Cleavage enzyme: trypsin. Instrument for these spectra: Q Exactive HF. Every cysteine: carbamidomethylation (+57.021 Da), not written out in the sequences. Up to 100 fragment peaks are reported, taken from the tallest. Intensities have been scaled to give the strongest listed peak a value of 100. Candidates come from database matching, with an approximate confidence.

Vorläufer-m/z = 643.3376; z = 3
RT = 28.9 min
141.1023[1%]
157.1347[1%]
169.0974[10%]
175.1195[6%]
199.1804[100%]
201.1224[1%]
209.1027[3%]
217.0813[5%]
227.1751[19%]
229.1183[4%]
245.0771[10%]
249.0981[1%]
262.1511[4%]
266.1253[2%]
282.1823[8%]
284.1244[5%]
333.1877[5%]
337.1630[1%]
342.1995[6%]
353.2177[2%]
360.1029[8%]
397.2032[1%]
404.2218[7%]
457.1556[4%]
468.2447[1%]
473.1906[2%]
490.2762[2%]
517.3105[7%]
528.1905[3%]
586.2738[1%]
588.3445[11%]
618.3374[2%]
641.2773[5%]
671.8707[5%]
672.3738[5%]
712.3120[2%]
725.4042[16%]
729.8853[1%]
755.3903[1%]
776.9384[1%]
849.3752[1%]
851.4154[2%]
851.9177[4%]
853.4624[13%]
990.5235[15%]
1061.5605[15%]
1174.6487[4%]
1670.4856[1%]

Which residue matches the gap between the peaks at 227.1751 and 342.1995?
Gap 115.0244: aspartate (D), residue mass 115.0269.

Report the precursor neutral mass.
1926.991 Da [(m/z − 1.00728) × 3].

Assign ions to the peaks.
175.1195: y1 +R | 262.1511: y2 +S | 333.1877: y3 +A | 404.2218: y4 +A | 517.3105: y5 +L | 588.3445: y6 +A | 725.4042: y7 +H | 853.4624: y8 +Q | 990.5235: y9 +H | 1061.5605: y10 +A | 1174.6487: y11 +L | 671.8707: y13^2+ +PA | 851.4154: y16^2+ +DED | 227.1751: b2 +LI | 342.1995: b3 +D | 586.2738: b5 +ED | 199.1804: a2 | 141.1023: int(PA-CO) | 169.0974: int(PA) | 201.1224: int(ID-CO) | 209.1027: int(AH) | 217.0813: int(DE-CO) | 229.1183: int(ID) | 245.0771: int(DE) | 266.1253: int(HQ) | 282.1823: int(PAL) | 284.1244: int(DPA) | 337.1630: int(AHQ) | 353.2177: int(PALA) | 360.1029: int(DED) | 457.1556: int(DEDP) | 473.1906: int(IDED) | 490.2762: int(PALAH) | 618.3374: int(PALAHQ) | 672.3738: y13^2+ isotope

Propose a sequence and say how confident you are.
LIDEDPALAHQHALAASR
P(correct): 99%

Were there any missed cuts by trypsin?
There are none.